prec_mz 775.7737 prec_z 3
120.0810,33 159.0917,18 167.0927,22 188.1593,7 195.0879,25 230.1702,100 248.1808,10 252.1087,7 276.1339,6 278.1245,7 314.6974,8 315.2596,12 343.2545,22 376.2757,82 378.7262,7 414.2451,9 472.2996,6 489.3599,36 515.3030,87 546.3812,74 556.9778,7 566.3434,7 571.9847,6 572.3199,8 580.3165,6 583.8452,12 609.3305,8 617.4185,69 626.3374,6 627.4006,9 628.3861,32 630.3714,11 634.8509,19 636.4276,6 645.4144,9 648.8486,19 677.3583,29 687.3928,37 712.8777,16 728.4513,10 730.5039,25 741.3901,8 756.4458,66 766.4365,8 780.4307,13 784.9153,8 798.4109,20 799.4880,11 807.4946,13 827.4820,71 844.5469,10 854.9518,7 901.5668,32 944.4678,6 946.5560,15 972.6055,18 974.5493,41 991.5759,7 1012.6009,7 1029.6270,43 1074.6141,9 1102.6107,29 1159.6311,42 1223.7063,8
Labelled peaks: F immonium (120.0810), GH-CO internal (167.0927), GH internal (195.0879), cleaved tag (230.1702), GHG internal (252.1087), FQ internal (276.1339), a1 (315.2596), b1 (343.2545), y1 (376.2757), y2 (489.3599), b3 (515.3030), y3 (546.3812), y10++ (583.8452), y4 (617.4185), b4 (628.3861), b10++ (648.8486), b11++ (677.3583), b12++ (712.8777), a5 (728.4513), y5 (730.5039), b13++ (741.3901), b5 (756.4458), b14++ (798.4109), a6 (799.4880), b6 (827.4820), y6 (844.5469), b15++ (854.9518), y7 (901.5668), a7 (946.5560), y8 (972.6055), b7 (974.5493), y9-NH3 (1012.6009), y9 (1029.6270), a8 (1074.6141), b8 (1102.6107), b9 (1159.6311), y11 (1223.7063)
Sequence: [+229.1629]-IGDLQAFQGHGAGNLAGLK[+229.1629]
Certainty: confident
Mods: a TMT 6/10/11-plex tag on the N-terminus and a TMT 6/10/11-plex tag on K19; Calculated monoisotopic mass: 2324.3007 Da; Explained intensity: 81%; Bonds covered: 17 of 18; Source protein: Amino acid transporter heavy chain SLC3A2 (SLC3A2, P08195); Protein positions: 227-245; Species: Homo sapiens; Measured neutral mass: 2324.299 Da; Residues the ladder does not order: G2-D3

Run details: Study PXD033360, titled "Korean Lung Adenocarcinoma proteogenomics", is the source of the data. Species sampled: Homo sapiens. Sample details: material: lung tissue; clinical group: never-smoker lung adenocarcinoma without EGFR or ALK alteration; extract: tryptic peptides, high-pH reversed-phase fraction, global proteome; fraction: 15. The proteins underwent trypsin digestion. Instrument: Q Exactive, HCD.